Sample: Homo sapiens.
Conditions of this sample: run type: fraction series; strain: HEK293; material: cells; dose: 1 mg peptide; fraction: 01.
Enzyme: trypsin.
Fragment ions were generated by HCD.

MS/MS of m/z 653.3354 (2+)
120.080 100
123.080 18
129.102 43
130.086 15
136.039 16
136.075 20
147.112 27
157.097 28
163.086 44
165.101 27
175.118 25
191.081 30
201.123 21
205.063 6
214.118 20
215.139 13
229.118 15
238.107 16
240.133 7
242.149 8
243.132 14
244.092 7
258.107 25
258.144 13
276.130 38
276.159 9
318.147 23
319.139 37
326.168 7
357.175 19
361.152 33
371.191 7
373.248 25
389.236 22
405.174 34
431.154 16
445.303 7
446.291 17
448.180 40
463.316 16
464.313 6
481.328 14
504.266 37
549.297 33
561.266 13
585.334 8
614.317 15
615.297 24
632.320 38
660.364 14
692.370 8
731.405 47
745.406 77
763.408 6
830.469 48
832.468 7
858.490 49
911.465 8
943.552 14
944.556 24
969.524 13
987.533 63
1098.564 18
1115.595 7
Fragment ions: y1 +K at 147.112 | y2 +E at 276.159 | y3 +L at 389.236 | y4 +D at 504.266 | y5 +Q at 632.320 | y6 +L at 745.406 | y7 +L at 858.490 | y8 +E at 987.533 | y9 +Q at 1115.595 | b1 +(carb)-F at 191.081 | b2 +Q at 319.139 | b3 +E at 448.180 | b4 +L at 561.266 | y1-H2O at 129.102 | y1-NH3 at 130.086 | y2-H2O at 258.144 | y5-H2O at 614.317 | y5-NH3 at 615.297 | y8-H2O at 969.524 | y9-NH3 at 1098.564 | y9-H2O++ at 549.297 | b3-NH3 at 431.154 | a1 at 163.086 | DL-CO internal at 201.123 | EL-CO internal at 215.139 | DL internal at 229.118 | LQ internal at 242.149 | EL internal at 243.132 | QD internal at 244.092 | QE internal at 258.107 | LQD internal at 357.175 | QEL internal at 371.191 | F immonium at 120.080
Likeliest peptide: (carb)-FQELLQDLEK
Assignment confidence: 99%
Formula: C58H92N14O20
Monoisotopic mass: 1304.6612 Da
Mass error: -3.8 ppm
Explained intensity: 61%
Bonds covered: 9 of 9
Measured neutral mass: 1304.656 Da
Residues the ladder does not order: none